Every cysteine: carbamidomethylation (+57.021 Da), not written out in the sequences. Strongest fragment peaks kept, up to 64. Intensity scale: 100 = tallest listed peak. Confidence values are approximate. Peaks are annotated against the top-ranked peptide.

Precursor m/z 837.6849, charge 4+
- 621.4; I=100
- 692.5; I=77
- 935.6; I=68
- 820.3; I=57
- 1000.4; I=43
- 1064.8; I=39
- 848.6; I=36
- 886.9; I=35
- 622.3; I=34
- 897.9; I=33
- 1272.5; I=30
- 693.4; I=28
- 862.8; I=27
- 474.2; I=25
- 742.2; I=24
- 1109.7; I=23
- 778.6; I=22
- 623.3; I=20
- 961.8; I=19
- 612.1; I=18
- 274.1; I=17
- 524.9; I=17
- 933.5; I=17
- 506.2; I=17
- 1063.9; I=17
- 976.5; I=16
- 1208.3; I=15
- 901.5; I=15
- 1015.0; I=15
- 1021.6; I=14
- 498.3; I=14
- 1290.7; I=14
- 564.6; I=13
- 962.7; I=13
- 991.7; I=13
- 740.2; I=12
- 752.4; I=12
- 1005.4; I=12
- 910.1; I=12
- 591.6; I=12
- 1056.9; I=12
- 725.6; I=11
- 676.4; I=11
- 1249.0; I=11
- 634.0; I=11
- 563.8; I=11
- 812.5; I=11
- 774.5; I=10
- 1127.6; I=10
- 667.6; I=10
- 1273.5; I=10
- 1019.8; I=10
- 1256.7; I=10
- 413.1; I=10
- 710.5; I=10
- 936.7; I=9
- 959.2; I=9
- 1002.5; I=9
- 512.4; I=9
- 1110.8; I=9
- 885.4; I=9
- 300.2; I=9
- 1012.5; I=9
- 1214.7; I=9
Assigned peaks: [(621.4, "y(5)"), (692.5, "y(6)"), (935.6, "y(17)++"), (1000.4, "y(18)++"), (848.6, "b(9)"), (622.3, "y(5) 13C"), (897.9, "b(16)++"), (1272.5, "b(24)++"), (693.4, "y(6) 13C"), (474.2, "y(4)"), (1208.3, "b(23)++"), (740.2, "b(14)++"), (910.1, "b(26)+++")]
Assignment: VADGAHVVVLFIQEWEADAVHGAQIAFEIGR [probable]
Calculated monoisotopic mass: 3346.7099 Da
Error: +0.2 ppm
Cleavages seen: 9 of 30
Protein's organism: Cutibacterium granulosum
Precursor neutral mass: 3346.710 Da

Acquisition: The biological source of the sample is Cutibacterium granulosum DSM 20700. Cleavage enzyme: trypsin. Instrument: Orbitrap Fusion Lumos; fragmentation: CID. Expect fragment mass errors of up to 0.5 m/z.